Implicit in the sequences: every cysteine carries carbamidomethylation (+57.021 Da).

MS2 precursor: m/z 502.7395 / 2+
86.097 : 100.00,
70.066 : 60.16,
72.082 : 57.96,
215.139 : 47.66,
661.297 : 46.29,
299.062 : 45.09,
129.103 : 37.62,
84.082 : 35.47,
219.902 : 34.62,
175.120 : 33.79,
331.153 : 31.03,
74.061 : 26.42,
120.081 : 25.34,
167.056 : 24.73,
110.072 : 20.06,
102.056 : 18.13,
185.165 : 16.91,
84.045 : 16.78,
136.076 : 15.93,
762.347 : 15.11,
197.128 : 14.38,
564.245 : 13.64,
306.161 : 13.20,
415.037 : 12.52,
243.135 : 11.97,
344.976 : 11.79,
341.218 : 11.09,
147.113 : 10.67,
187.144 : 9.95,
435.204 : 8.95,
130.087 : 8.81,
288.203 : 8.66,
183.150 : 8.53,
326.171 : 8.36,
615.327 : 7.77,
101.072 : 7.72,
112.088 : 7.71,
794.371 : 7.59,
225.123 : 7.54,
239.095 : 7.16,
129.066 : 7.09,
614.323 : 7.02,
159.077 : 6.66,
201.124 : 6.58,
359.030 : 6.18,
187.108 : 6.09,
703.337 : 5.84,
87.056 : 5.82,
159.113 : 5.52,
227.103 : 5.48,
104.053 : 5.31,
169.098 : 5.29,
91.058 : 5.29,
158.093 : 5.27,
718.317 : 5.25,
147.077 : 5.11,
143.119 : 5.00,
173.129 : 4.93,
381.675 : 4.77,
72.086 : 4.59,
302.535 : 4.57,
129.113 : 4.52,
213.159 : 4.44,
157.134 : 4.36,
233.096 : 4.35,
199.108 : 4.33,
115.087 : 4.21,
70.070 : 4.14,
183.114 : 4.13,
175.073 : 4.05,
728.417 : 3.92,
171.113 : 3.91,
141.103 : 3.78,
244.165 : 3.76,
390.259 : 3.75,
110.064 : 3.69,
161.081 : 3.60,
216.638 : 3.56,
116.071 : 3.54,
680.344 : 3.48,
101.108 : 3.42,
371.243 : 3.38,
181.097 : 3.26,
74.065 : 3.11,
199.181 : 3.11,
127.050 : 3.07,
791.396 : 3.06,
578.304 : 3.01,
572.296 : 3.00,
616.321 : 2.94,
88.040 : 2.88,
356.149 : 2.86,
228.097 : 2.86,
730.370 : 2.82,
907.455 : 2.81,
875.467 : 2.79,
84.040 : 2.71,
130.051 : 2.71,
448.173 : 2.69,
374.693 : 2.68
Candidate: EITPEEMR
Est. probability: 0.99
Modifications: none
Monoisotopic mass: 1003.4644 Da
Precursor error: +0.0 ppm
Share of listed intensity explained: 42%
Bond coverage: 6 of 7
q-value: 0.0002
Precursor neutral mass: 1003.464 Da
Residues whose order the peaks leave open: E1-I2
Peak identities: {"y1": 175.120, "y2": 306.161, "y3": 435.204, "y4": 564.245, "y5": 661.297, "y5²⁺": 331.153, "y6": 762.347, "y6²⁺": 381.675, "b2": 243.135, "y1-NH3": 158.093, "b2-H2O": 225.123, "b3-H2O": 326.171, "a1": 102.056, "a2": 215.139, "P immonium": 70.066, "T immonium": 74.061, "E-H2O immonium": 84.045, "L/I immonium": 86.097, "M immonium": 104.053, "R-NH3 immonium": 112.088, "R immonium": 129.113}

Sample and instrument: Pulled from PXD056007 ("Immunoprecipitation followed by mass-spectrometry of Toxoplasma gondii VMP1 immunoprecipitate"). Source species: Toxoplasma gondii RH. Enzyme: trypsin. Precursors were fragmented using HCD; instrument: Q Exactive HF.